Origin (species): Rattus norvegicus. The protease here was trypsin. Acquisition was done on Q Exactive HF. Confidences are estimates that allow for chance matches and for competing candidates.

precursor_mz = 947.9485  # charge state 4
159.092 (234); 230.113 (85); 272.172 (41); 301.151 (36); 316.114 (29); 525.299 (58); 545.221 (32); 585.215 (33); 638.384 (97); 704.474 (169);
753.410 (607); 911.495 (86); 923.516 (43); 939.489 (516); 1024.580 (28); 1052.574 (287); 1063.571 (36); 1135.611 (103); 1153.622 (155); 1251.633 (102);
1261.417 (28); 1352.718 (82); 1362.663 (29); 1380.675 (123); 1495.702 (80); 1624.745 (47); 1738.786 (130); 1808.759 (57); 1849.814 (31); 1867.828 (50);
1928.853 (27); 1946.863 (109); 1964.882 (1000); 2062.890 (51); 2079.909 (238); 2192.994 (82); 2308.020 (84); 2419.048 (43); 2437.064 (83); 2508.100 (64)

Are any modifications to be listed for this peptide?
Yes, this peptide carries a TMTpro tag on the N-terminus and a TMTpro tag on K25.

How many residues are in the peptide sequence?
The peptide is 27 residues long.

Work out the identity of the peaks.
272.17 = y2+ +PR, 704.47 = y3+ +K[TMTpro], 1063.57 = y6+ +DED, 1251.63 = y8+ +GM, 1380.68 = y9+ +E, 1495.70 = y10+ +D, 1624.75 = y11+ +E, 1738.79 = y12+ +N, 1867.83 = y13+ +E, 1964.88 = y14+ +P, 2079.91 = y15+ +D, 2192.99 = y16+ +I, 2308.02 = y17+ +D, 2437.06 = y18+ +E, 2508.10 = y19+ +A, 525.30 = b2+ +[TMTpro]-GY, 638.38 = b3+ +L, 753.41 = b4+ +D, 939.49 = b5+ +W, 1052.57 = b6+ +I, 1153.62 = b7+ +T, 1352.72 = b9+ +QA, 1362.66 = y9-H2O+, 1849.81 = y13-H2O+, 1946.86 = y14-H2O+, 2062.89 = y15-NH3+, 2419.05 = y18-H2O+, 1135.61 = b7-H2O+, 911.50 = a5+, 1024.58 = a6+, 230.11 = internal TQ, 301.15 = internal TQA, 316.11 = internal AED, 585.22 = internal PENED, 159.09 = Imm-W

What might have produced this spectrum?
[TMTpro]-GYLDWITQAEDIDPENEDEGMDEDK[TMTpro]PR
P(correct): 0.99
Could also be: none

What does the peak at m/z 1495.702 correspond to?
m/z 1495.702 is due to y10+, that is, the last 10 residues (DEGMDEDKPR), charge 1+.

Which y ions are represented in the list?
y2, y3, y6, y8, y9, y10, y11, y12, y13, y14, y15, y16, y17, y18 and y19.